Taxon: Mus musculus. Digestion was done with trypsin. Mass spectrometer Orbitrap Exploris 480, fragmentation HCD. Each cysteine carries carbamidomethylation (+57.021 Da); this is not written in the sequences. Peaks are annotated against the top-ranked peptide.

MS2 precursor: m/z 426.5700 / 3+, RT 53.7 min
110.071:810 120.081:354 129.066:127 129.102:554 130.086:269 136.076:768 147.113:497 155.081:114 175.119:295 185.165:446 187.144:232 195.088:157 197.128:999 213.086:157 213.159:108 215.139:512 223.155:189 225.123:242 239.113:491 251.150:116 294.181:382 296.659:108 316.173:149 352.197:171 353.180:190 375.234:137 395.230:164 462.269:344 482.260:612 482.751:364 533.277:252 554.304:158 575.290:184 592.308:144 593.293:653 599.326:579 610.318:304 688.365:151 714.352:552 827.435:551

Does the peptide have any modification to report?
No, none.

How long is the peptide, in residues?
Residues: 11.

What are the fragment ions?
175.119 -> y1 +R, 375.234 -> y3 +LS, 462.269 -> y4 +S, 599.326 -> y5 +H, 714.352 -> y6 +D, 827.435 -> y7 +I, 482.751 -> y8^2 +H, 533.277 -> y9^2 +T, 213.159 -> b2 +VL, 185.165 -> a2, 352.197 -> internal-LTH, 110.071 -> imm H

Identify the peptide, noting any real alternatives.
VLTHIDHSLSR (confidence 99%)

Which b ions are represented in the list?
b2.

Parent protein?
Methionine--tRNA ligase, cytoplasmic (Mars1, Q68FL6), residues 120 to 130.